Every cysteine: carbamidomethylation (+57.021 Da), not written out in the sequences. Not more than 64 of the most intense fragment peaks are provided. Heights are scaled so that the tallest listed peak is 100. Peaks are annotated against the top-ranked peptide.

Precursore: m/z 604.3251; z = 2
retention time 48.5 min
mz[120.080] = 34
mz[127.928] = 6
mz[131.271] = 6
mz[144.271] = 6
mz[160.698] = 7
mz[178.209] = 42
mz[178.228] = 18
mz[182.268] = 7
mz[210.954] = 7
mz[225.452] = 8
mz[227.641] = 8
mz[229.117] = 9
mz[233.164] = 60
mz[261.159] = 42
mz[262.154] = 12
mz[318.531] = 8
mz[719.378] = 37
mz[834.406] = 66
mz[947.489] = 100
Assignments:
y2: 262.154
y5: 719.378
y6: 834.406
y7: 947.489
b2: 261.159
a2: 233.164
int. LD: 229.117
F immonium: 120.080
Peptide matches:
* FLLDTNK[GG]SR | 99%
Formula: C52H86N16O17; Error: -0.0 ppm; Bonds covered: 4 of 8; Protein: DNA replication licensing factor MCM6 (MCM6, Q14566); Taxon: Homo sapiens; Measured neutral mass: 1206.636 Da

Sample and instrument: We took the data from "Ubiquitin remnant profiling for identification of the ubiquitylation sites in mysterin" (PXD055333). Taxonomy: Homo sapiens. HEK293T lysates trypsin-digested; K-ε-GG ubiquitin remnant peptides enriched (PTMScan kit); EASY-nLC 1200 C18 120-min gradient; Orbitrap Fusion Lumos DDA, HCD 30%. The sample: strain: HEK293T; material: cells; genotype: mysterin RZ finger mutant (H4509A) overexpression; extract: K-ε-GG ubiquitin remnant peptide enrichment. The proteins were cleaved with trypsin. Instrument: Orbitrap Fusion Lumos; fragmentation: HCD.